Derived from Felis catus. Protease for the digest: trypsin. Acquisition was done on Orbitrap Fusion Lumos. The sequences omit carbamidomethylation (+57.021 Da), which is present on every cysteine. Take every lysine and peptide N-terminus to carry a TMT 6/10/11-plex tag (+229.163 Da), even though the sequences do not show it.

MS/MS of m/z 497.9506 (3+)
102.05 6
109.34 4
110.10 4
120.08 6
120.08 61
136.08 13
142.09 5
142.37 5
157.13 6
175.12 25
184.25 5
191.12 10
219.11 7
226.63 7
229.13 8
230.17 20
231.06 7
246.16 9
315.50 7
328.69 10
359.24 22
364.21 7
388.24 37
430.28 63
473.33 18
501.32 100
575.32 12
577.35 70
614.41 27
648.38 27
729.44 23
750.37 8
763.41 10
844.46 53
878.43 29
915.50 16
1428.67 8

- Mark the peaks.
  y1+ 175.12; y2+ 246.16; y3+ 359.24; y4+ 430.28; y5+ 577.35; y6+ 648.38; y7+ 763.41; y8+ 878.43; b2+ 388.24; b3+ 501.32; b4+ 614.41; b5+ 729.44; b6+ 844.46; b7+ 915.50; y2-NH3+ 229.13; a3+ 473.33; int AF-CO 191.12; int AF 219.11; int DD 231.06; Imm-F 120.08; intact tag 230.17

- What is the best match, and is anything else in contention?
  ASLIDDAFALAR (confidence 99%)

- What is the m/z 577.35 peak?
  The ion at m/z 577.35 is y5+, corresponding to the last 5 residues (FALAR), charge 1+.

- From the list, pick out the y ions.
  y1, y2, y3, y4, y5, y6, y7 and y8.

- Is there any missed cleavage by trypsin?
  Missed cleavages: none.

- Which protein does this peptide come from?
  Aminopeptidase (ENPEP, A0ABI7YXB6), residues 651 to 662.